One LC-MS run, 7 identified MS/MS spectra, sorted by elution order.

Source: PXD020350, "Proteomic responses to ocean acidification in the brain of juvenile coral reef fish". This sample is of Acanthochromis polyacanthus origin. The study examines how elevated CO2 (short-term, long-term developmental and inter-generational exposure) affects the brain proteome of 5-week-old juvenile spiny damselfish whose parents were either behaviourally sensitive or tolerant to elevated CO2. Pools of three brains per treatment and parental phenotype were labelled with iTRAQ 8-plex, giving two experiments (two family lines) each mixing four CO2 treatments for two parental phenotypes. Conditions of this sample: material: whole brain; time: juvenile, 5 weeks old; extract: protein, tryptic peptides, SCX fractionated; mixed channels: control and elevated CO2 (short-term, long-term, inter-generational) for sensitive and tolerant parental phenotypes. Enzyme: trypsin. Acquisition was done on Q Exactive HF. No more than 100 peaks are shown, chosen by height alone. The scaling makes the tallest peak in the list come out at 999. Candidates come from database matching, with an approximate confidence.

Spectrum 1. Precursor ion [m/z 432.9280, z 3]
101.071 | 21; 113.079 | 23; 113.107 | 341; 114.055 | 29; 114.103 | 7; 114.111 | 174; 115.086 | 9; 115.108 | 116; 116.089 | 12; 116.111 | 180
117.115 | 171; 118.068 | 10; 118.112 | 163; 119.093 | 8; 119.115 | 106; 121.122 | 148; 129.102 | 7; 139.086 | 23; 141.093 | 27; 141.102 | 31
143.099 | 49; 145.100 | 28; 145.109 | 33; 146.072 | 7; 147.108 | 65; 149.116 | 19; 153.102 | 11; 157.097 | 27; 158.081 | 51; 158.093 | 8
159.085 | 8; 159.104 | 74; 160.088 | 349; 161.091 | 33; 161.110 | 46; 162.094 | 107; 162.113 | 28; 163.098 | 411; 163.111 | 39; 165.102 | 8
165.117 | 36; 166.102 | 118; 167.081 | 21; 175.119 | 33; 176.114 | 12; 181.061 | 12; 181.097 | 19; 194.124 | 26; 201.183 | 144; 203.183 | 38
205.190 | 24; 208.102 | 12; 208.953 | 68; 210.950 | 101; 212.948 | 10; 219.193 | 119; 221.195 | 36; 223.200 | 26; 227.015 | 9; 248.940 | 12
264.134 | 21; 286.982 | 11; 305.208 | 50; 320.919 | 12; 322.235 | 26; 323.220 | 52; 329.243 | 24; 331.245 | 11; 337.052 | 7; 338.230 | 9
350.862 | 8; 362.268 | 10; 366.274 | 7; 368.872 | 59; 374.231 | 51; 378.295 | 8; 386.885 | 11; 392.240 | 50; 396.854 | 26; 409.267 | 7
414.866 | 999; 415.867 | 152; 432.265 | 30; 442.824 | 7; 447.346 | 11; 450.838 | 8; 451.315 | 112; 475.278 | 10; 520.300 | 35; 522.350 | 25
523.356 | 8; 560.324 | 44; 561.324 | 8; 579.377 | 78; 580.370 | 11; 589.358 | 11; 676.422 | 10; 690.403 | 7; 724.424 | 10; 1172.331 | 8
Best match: (+304.21)-SQTPGAK(+304.21)
Estimated confidence: strong, 90%
Share of listed intensity explained: 30% | Cleavages seen: 6 of 6
Labelled peaks: 101.071 -> immonium Q, 113.107 -> reporter, 114.103 -> reporter, 114.111 -> reporter, 115.108 -> reporter, 116.111 -> reporter, 117.115 -> reporter, 118.112 -> reporter, 119.115 -> reporter, 121.122 -> reporter, 305.208 -> tag ion, 392.240 -> b1, 451.315 -> y1, 520.300 -> b2, 522.350 -> y2, 523.356 -> y2 isotope, 579.377 -> y3, 676.422 -> y4

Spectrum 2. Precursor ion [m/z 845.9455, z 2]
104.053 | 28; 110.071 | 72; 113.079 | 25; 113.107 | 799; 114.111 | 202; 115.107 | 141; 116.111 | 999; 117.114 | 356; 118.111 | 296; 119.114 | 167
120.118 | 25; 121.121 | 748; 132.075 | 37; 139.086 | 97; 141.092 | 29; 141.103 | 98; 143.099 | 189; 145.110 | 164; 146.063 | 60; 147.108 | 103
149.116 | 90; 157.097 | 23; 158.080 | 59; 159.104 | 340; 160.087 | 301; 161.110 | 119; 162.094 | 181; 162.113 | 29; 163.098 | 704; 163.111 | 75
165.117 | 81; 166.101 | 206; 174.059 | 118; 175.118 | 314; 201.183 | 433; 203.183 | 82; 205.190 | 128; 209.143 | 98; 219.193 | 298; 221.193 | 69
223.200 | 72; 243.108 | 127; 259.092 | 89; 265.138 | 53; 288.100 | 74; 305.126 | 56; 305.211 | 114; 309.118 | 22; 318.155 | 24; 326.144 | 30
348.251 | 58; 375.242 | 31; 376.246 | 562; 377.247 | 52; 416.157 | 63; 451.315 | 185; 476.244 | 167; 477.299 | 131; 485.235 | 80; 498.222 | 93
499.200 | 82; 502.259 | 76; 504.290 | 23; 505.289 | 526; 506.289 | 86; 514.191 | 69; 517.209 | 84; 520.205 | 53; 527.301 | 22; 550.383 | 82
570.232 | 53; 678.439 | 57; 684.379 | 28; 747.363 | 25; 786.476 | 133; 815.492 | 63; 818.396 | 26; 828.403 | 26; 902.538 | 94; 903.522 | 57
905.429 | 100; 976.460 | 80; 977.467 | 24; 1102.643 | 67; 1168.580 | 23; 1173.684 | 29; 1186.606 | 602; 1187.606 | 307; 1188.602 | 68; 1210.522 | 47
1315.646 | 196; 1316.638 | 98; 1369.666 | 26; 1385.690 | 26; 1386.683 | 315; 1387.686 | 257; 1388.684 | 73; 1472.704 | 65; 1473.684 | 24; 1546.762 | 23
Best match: (+304.21)-AEPLASASSAPTER
Estimated confidence: very strong, 99%
Share of listed intensity explained: 51% | Cleavages seen: 8 of 13 | Protein's organism: Acanthochromis polyacanthus
Labelled peaks: 113.107 -> reporter, 114.111 -> reporter, 115.107 -> reporter, 116.111 -> reporter, 117.114 -> reporter, 118.111 -> reporter, 119.114 -> reporter, 120.118 -> reporter, 121.121 -> reporter, 175.118 -> y1, 305.211 -> tag ion, 348.251 -> a1, 376.246 -> b1, 377.247 -> b1 isotope, 477.299 -> a2, 485.235 -> y4-NH3, 502.259 -> y4, 505.289 -> b2, 506.289 -> b2 isotope, 747.363 -> y7, 786.476 -> b5, 818.396 -> y8, 905.429 -> y9, 976.460 -> y10, 977.467 -> y10 isotope, 1168.580 -> y12-H2O, 1186.606 -> y12, 1187.606 -> y12 isotope, 1188.602 -> y12 2nd isotope, 1315.646 -> y13, 1316.638 -> y13 isotope

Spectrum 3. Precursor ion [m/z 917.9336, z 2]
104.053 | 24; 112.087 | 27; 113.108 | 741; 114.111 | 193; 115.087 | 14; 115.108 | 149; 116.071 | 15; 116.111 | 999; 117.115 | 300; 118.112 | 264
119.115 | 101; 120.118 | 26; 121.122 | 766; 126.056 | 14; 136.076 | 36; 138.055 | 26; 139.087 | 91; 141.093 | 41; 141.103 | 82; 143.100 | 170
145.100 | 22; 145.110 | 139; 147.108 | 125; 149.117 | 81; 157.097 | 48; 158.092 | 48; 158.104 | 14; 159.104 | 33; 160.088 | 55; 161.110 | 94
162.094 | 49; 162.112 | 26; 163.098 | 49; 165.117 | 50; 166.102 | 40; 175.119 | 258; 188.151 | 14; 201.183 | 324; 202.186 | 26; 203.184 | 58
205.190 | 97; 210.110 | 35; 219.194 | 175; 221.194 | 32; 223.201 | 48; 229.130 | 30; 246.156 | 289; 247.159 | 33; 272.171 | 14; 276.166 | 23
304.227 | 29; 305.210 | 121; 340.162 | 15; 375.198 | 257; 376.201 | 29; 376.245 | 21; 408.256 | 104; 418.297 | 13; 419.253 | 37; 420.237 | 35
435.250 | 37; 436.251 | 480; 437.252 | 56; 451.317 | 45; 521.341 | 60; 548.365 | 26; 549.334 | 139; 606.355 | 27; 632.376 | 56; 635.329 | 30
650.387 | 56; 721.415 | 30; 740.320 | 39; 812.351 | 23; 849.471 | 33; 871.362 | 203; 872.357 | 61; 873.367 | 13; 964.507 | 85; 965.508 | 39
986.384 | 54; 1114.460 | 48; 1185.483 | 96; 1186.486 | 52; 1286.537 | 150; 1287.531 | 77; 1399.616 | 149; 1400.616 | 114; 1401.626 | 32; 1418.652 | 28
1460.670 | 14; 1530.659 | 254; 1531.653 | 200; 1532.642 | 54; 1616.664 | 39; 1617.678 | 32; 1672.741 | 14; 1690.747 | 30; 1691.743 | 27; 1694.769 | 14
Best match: (+304.21)-MLTAQDMSYDEAR
Estimated confidence: very strong, 99%
Share of listed intensity explained: 68% | Cleavages seen: 10 of 12
Labelled peaks: 104.053 -> immonium M, 112.087 -> immonium R-NH3, 113.108 -> reporter, 114.111 -> reporter, 115.108 -> reporter, 116.111 -> reporter, 117.115 -> reporter, 118.112 -> reporter, 119.115 -> reporter, 120.118 -> reporter, 121.122 -> reporter, 136.076 -> immonium Y, 158.092 -> y1-NH3, 175.119 -> y1, 229.130 -> y2-NH3, 246.156 -> y2, 247.159 -> y2 isotope, 305.210 -> tag ion, 375.198 -> y3, 376.201 -> y3 isotope, 408.256 -> a1, 436.251 -> b1, 437.252 -> b1 isotope, 521.341 -> a2, 549.334 -> b2, 632.376 -> b3-H2O, 650.387 -> b3, 721.415 -> b4, 740.320 -> y6, 849.471 -> b5, 871.362 -> y7, 964.507 -> b6, 965.508 -> b6 isotope, 986.384 -> y8, 1114.460 -> y9, 1185.483 -> y10, 1186.486 -> y10 isotope, 1286.537 -> y11, 1287.531 -> y11 isotope, 1399.616 -> y12, 1400.616 -> y12 isotope, 1401.626 -> y12 2nd isotope, 1460.670 -> b10

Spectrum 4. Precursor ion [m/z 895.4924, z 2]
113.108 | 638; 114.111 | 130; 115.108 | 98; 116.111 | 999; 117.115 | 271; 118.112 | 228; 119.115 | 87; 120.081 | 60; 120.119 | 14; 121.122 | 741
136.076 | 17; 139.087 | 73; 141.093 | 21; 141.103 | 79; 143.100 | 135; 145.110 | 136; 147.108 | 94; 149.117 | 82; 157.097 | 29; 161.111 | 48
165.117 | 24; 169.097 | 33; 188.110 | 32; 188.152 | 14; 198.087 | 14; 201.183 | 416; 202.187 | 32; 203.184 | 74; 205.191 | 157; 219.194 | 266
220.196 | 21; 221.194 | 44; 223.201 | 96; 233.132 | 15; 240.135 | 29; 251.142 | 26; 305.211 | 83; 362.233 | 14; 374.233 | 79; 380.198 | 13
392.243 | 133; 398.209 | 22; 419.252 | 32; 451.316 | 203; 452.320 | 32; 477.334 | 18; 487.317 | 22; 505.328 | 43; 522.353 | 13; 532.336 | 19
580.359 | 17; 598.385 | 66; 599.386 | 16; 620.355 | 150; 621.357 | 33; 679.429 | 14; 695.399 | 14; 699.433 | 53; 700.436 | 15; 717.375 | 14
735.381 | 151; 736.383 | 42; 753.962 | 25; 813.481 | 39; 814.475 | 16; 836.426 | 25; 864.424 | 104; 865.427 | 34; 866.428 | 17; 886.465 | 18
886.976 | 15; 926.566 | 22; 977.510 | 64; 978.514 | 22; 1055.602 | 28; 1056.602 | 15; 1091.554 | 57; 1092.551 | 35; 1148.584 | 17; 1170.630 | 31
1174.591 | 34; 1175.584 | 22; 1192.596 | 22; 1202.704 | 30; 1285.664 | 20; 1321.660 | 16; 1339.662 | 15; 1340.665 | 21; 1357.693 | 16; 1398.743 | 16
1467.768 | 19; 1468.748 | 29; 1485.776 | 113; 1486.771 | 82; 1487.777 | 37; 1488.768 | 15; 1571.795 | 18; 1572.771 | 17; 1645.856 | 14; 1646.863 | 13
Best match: (+304.21)-SLDDELNTFK(+304.21)
Estimated confidence: very strong, 99%
Share of listed intensity explained: 64% | Cleavages seen: 9 of 9 | Protein's organism: Acanthochromis polyacanthus
Labelled peaks: 113.108 -> reporter, 114.111 -> reporter, 115.108 -> reporter, 116.111 -> reporter, 117.115 -> reporter, 118.112 -> reporter, 119.115 -> reporter, 120.119 -> reporter, 121.122 -> reporter, 305.211 -> tag ion, 392.243 -> b1, 451.316 -> y1, 452.320 -> y1 isotope, 477.334 -> a2, 487.317 -> b2-H2O, 505.328 -> b2, 598.385 -> y2, 599.386 -> y2 isotope, 620.355 -> b3, 621.357 -> b3 isotope, 699.433 -> y3, 700.436 -> y3 isotope, 717.375 -> b4-H2O, 735.381 -> b4, 736.383 -> b4 isotope, 813.481 -> y4, 836.426 -> a5, 864.424 -> b5, 865.427 -> b5 isotope, 866.428 -> b5 2nd isotope, 926.566 -> y5, 977.510 -> b6, 978.514 -> b6 isotope, 1055.602 -> y6, 1056.602 -> y6 isotope, 1091.554 -> b7, 1092.551 -> b7 isotope, 1170.630 -> y7, 1174.591 -> b8-H2O, 1192.596 -> b8, 1285.664 -> y8, 1321.660 -> b9-H2O, 1339.662 -> b9, 1340.665 -> b9 isotope, 1398.743 -> y9

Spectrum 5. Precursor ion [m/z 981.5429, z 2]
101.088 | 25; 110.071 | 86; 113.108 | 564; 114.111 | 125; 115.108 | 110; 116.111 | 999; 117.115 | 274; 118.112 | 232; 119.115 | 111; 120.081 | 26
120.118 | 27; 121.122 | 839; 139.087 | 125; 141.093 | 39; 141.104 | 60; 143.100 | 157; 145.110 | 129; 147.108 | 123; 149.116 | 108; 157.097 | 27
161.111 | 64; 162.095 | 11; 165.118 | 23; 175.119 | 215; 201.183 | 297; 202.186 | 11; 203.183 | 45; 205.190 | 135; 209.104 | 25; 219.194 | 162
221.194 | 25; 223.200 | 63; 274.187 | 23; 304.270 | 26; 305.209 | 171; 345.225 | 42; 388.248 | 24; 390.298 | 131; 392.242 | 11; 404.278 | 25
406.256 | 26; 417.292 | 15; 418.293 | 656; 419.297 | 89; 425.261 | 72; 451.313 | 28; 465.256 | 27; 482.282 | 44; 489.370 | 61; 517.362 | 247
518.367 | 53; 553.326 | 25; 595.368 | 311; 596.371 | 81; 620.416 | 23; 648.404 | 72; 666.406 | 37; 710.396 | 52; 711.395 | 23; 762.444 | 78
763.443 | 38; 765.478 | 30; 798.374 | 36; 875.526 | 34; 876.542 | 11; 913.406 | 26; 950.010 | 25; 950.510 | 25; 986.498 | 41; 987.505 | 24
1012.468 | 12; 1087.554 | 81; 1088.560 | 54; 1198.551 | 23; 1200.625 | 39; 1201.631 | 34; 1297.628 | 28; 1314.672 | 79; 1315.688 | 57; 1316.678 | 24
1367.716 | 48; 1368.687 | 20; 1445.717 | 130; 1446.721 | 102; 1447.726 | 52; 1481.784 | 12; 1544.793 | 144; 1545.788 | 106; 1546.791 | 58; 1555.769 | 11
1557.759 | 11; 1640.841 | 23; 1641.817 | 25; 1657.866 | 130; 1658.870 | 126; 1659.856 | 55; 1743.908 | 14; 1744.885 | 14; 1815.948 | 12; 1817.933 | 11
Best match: (+304.21)-LVMNLTFEDIHAVR
Estimated confidence: very strong, 99%
Share of listed intensity explained: 72% | Cleavages seen: 12 of 13 | Protein's organism: Acanthochromis polyacanthus
Labelled peaks: 110.071 -> immonium H, 113.108 -> reporter, 114.111 -> reporter, 115.108 -> reporter, 116.111 -> reporter, 117.115 -> reporter, 118.112 -> reporter, 119.115 -> reporter, 120.118 -> reporter, 121.122 -> reporter, 175.119 -> y1, 209.104 -> internal HA, 274.187 -> y2, 305.209 -> tag ion, 345.225 -> y3, 390.298 -> a1, 418.293 -> b1, 419.297 -> b1 isotope, 465.256 -> y4-NH3, 482.282 -> y4, 489.370 -> a2, 517.362 -> b2, 518.367 -> b2 isotope, 595.368 -> y5, 596.371 -> y5 isotope, 620.416 -> a3, 648.404 -> b3, 710.396 -> y6, 711.395 -> y6 isotope, 762.444 -> b4, 763.443 -> b4 isotope, 875.526 -> b5, 986.498 -> y8, 987.505 -> y8 isotope, 1087.554 -> y9, 1088.560 -> y9 isotope, 1200.625 -> y10, 1201.631 -> y10 isotope, 1297.628 -> y11-NH3, 1314.672 -> y11, 1367.716 -> b9, 1445.717 -> y12, 1446.721 -> y12 isotope, 1447.726 -> y12 2nd isotope, 1544.793 -> y13, 1545.788 -> y13 isotope, 1546.791 -> y13 2nd isotope

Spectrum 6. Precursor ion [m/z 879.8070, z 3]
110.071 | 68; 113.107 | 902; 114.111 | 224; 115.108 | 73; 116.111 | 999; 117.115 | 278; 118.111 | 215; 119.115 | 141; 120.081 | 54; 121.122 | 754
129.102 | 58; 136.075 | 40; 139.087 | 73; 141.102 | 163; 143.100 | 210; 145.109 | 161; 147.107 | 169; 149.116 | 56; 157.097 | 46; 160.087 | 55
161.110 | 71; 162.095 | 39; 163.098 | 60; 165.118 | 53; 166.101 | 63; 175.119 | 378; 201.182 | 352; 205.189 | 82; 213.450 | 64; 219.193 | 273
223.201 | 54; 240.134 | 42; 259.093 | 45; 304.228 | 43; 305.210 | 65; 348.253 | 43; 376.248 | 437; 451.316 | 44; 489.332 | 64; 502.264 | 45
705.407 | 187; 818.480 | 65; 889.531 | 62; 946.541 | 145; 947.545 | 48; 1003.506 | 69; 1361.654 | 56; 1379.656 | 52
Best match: (+304.21)-AISELAGVTLPYDTLDEVRDR
Estimated confidence: strong, 90%
Share of listed intensity explained: 68% | Cleavages seen: 8 of 20 | Protein's organism: Acanthochromis polyacanthus
Labelled peaks: 113.107 -> reporter, 114.111 -> reporter, 115.108 -> reporter, 116.111 -> reporter, 117.115 -> reporter, 118.111 -> reporter, 119.115 -> reporter, 121.122 -> reporter, 136.075 -> immonium Y, 175.119 -> y1, 305.210 -> tag ion, 348.253 -> a1, 376.248 -> b1, 489.332 -> b2, 502.264 -> y8++, 705.407 -> b4, 818.480 -> b5, 889.531 -> b6, 946.541 -> b7, 947.545 -> b7 isotope, 1003.506 -> y8, 1361.654 -> y11-NH3

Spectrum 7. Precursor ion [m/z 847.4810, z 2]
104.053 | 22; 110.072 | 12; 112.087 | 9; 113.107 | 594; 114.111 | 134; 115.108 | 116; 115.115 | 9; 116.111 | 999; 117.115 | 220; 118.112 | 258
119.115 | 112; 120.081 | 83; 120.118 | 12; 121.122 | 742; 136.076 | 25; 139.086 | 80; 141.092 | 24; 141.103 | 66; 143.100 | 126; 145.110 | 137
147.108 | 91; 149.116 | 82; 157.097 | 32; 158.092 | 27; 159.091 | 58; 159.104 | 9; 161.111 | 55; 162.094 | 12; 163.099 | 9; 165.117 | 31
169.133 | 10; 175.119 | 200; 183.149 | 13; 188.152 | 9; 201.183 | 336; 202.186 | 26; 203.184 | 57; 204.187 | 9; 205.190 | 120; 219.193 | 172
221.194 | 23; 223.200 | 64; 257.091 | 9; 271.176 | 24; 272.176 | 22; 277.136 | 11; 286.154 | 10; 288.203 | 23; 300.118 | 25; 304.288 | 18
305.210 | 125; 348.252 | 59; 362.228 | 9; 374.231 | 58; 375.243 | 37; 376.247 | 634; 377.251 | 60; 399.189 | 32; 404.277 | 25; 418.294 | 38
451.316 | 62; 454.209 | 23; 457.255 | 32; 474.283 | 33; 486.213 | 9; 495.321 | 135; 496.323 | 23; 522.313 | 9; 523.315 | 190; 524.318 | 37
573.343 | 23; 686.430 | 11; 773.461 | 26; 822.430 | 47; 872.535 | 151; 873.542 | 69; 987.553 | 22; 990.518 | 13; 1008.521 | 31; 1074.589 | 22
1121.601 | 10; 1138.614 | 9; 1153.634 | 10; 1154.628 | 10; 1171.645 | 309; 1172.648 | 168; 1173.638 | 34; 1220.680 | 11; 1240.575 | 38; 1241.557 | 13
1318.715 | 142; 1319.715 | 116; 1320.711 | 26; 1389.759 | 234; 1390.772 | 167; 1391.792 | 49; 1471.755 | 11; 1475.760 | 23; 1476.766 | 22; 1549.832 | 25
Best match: (+304.21)-AFPSDVSIVWLR
Estimated confidence: very strong, 99%
Share of listed intensity explained: 70% | Cleavages seen: 11 of 11
Labelled peaks: 112.087 -> immonium R-NH3, 113.107 -> reporter, 114.111 -> reporter, 115.108 -> reporter, 115.115 -> reporter, 116.111 -> reporter, 117.115 -> reporter, 118.112 -> reporter, 119.115 -> reporter, 120.118 -> reporter, 121.122 -> reporter, 158.092 -> y1-NH3, 159.091 -> immonium W, 175.119 -> y1, 271.176 -> y2-NH3, 286.154 -> internal VW, 288.203 -> y2, 300.118 -> internal PSD, 305.210 -> tag ion, 348.252 -> a1, 376.247 -> b1, 377.251 -> b1 isotope, 399.189 -> internal PSDV, 457.255 -> y3-NH3, 474.283 -> y3, 495.321 -> a2, 496.323 -> a2 isotope, 523.315 -> b2, 524.318 -> b2 isotope, 573.343 -> y4, 686.430 -> y5, 773.461 -> y6, 822.430 -> b5, 872.535 -> y7, 873.542 -> y7 isotope, 987.553 -> y8, 990.518 -> b7-H2O, 1008.521 -> b7, 1074.589 -> y9, 1121.601 -> b8, 1153.634 -> y10-H2O, 1154.628 -> y10-H2O isotope, 1171.645 -> y10, 1172.648 -> y10 isotope, 1220.680 -> b9, 1318.715 -> y11, 1319.715 -> y11 isotope, 1320.711 -> y11 2nd isotope